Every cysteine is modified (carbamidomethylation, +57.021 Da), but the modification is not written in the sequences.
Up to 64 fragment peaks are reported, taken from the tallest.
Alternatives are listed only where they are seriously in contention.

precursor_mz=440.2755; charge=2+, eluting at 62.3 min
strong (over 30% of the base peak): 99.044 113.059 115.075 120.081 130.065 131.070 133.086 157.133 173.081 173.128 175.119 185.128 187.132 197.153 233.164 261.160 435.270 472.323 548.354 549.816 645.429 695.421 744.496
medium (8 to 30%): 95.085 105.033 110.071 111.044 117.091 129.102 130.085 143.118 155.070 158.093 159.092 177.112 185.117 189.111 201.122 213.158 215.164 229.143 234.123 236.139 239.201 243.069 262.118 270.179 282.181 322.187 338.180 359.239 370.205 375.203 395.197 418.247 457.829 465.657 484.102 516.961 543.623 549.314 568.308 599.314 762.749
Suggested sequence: ALFIIFR
Match confidence: 0.98
Matched intensity: 27%; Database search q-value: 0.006; Observed mass: 878.536 Da
Peaks accounted for: immonium F at 120.081, a2 at 157.133, y1-NH3 at 158.093, y1 at 175.119, b2 at 185.128, y2 at 322.187, y3-NH3 at 418.247, y3 at 435.270, y4 at 548.354, y5 at 695.421

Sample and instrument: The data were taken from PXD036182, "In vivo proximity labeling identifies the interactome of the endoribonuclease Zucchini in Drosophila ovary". The sample was taken from Drosophila melanogaster. Sample conditions: material: ovary; extract: streptavidin-enriched biotinylated peptides. The proteins had been digested by trypsin. Acquisition: HCD on Orbitrap Eclipse.